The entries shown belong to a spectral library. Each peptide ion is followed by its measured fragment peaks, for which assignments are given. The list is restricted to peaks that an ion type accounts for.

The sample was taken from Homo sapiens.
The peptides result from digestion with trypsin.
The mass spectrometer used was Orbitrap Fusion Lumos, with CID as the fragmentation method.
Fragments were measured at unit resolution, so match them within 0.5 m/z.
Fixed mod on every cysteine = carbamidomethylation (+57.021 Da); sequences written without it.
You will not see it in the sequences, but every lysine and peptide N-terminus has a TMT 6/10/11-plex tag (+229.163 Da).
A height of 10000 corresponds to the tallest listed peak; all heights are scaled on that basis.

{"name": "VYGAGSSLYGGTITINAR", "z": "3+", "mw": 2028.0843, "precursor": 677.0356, "ms2": [[246.18, 329, "y2"], [329.28, 339, "b1"], [360.23, 1620, "y3"], [361.23, 471, "y3 iso1"], [473.53, 5625, "y4"], [483.07, 2155, "b8^2+"], [533.25, 475, "y10^2+"], [564.66, 5288, "b9^2+"], [574.41, 5049, "y5"], [575.37, 2310, "y5 iso1"], [593.20, 2791, "b10^2+"], [620.37, 556, "b4"], [621.70, 1464, "b11^2+"], [649.51, 657, "a5"], [659.49, 524, "b5-H2O"], [663.16, 2020, "b12-H2O^2+"], [687.49, 1632, "y6"], [705.72, 367, "y14^2+"], [719.84, 10000, "b13-H2O^2+"], [728.75, 1407, "b13^2+"], [764.47, 416, "b6"], [779.36, 4629, "b14^2+"], [788.58, 766, "y7"], [789.52, 381, "y7 iso1"], [826.46, 527, "b15-H2O^2+"], [828.54, 481, "y8-NH3"], [833.48, 1145, "b7-H2O"], [834.52, 763, "b7-H2O iso1"], [845.53, 1270, "y8"], [851.54, 934, "b7"], [902.58, 2266, "y9"], [964.62, 2417, "b8"], [1047.64, 981, "y10-H2O"], [1048.63, 1273, "y10-NH3"], [1065.59, 815, "y10"], [1127.73, 517, "b9"]]}
How sure: near certain, 99%

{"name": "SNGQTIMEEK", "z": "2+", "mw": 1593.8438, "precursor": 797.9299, "ms2": [[317.23, 526, "b1"], [359.25, 408, "y1-NH3"], [376.31, 2659, "y1"], [431.27, 1036, "b2"], [488.32, 880, "b3"], [505.36, 3625, "y2"], [588.43, 685, "a4"], [616.38, 2566, "b4"], [634.42, 2238, "y3"], [689.44, 381, "a5"], [717.44, 2239, "b5"], [765.58, 5200, "y4"], [789.27, 10000, "p-H2O^2+"], [802.57, 311, "a6"], [812.48, 359, "b6-H2O"], [830.52, 2314, "b6"], [878.57, 2113, "y5"], [961.55, 2179, "b7"], [979.63, 2427, "y6"], [1062.65, 379, "a8"], [1073.64, 266, "b8-NH3"], [1089.70, 311, "y7-H2O"], [1090.63, 3320, "b8"], [1107.59, 1316, "y7"], [1164.74, 1641, "y8"], [1219.65, 3892, "b9"], [1261.70, 310, "y9-NH3"], [1278.80, 1177, "y9"]]}
How sure: near certain, 99%

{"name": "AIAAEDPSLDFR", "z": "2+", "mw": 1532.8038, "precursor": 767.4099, "ms2": [[301.27, 315, "b1"], [322.23, 2537, "y2"], [386.35, 145, "a2"], [414.32, 486, "b2"], [485.37, 491, "b3"], [556.41, 389, "b4"], [685.48, 596, "b5"], [734.56, 10000, "y6"], [758.51, 267, "p-H2O^2+"], [800.53, 9878, "b6"], [801.58, 172, "b6 iso1"], [849.50, 263, "y7"], [1049.59, 281, "y9"], [1097.71, 172, "b9"], [1120.61, 591, "y10"], [1212.73, 3630, "b10"], [1233.68, 326, "y11"], [1359.78, 122, "b11"]]}
How sure: near certain, 99%